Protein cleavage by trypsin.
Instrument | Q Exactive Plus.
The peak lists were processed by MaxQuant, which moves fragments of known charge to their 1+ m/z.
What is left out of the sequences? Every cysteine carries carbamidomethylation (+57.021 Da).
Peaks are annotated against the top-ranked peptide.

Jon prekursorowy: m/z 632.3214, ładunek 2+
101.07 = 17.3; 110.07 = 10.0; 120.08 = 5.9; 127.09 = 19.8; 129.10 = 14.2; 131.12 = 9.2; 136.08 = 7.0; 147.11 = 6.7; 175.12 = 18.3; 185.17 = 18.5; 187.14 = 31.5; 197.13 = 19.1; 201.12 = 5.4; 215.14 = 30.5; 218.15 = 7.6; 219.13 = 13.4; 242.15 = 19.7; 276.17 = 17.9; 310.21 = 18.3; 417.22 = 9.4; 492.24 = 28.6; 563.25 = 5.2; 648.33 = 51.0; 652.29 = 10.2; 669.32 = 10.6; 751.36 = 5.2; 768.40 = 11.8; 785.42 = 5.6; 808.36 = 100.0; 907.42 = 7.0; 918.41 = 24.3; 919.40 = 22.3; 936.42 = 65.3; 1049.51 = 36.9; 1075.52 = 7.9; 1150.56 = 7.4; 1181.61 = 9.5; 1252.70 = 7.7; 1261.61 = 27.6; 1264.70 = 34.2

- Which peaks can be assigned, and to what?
  immonium Q (101.07), y_1 (175.12), a_2 (187.14), b_2-18 (197.13), b_2 (215.14), int. LQ (242.15), y_2 (276.17), b_3-18 (310.21), y_4 (492.24), y_6 (648.33), y_7 (808.36), y_8-18 (918.41), y_8-17 (919.40), y_8 (936.42), y_9 (1049.51), y_10 (1150.56)

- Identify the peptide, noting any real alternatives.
  LTLQCGVSETR (0.99)

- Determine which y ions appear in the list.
  y1, y2, y4, y6, y7, y8, y9 and y10.

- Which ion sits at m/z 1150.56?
  m/z 1150.56 is assigned as y_10, that is, the last 10 residues (TLQCGVSETR), charge 1+.